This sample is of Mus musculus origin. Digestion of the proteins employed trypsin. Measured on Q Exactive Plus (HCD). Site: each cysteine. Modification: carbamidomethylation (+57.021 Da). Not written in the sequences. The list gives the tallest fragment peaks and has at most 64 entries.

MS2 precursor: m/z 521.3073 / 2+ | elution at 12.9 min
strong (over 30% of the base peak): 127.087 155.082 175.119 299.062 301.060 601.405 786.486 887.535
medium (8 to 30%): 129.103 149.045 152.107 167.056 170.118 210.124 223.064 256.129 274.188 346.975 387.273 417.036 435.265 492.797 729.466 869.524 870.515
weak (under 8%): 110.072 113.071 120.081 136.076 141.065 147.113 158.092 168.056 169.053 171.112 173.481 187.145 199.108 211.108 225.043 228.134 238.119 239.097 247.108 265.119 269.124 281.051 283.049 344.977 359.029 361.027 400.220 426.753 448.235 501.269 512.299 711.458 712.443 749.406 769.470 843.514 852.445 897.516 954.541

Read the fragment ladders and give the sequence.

The precursor's neutral mass is 1040.600 Da, given m/z 521.3073 and charge 2+.

Series: y; read from: C-terminus; start: water plus a proton (19.018):
y1 175.119: +156.101 = R
y2 274.188: +99.069 = V
y3 387.273: +113.085 = L/I
y 601.405: +214.132 = a gap, perhaps L/I + T
y 729.466: +128.061 = Q
y 786.486: +57.020 = G
y 887.535: +101.049 = T
Gap between the last y ion and the whole peptide (MH+): 154.07 = a gap, perhaps G + P

b series, read from the N-terminus, beginning at a proton (1.007):
b2 155.082: +154.075 = a gap, perhaps G + P
b3 256.129: +101.047 = T

Together the steps give {154.075}TGQ{214.132}LVR, with each open stretch written as its mass. Leu and Ile weigh the same, so both are written L.

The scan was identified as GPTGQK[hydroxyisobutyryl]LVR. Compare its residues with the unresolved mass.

- GP: calculated 154.074, observed 154.075
- K[hydroxyisobutyryl]: calculated 214.132, observed 214.132
Total: 1040.598 Da calculated, 1040.600 Da from the precursor.

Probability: 90%
Fragment ions: 175.119 y1, 274.188 y2, 387.273 y3, 601.405 y4, 729.466 y5, 786.486 y6, 887.535 y7, 492.797 y8²⁺, 155.082 b2, 256.129 b3, 158.092 y1-NH3, 712.443 y5-NH3, 869.524 y7-H2O, 870.515 y7-NH3, 435.265 y7-H2O²⁺, 238.119 b3-H2O, 127.087 a2, 228.134 a3, 512.299 prec-H2O²⁺, 171.112 int. PT-CO, 199.108 int. PT, 400.220 int. GQK[hydroxyisobutyryl], 501.269 int. TGQK[hydroxyisobutyryl]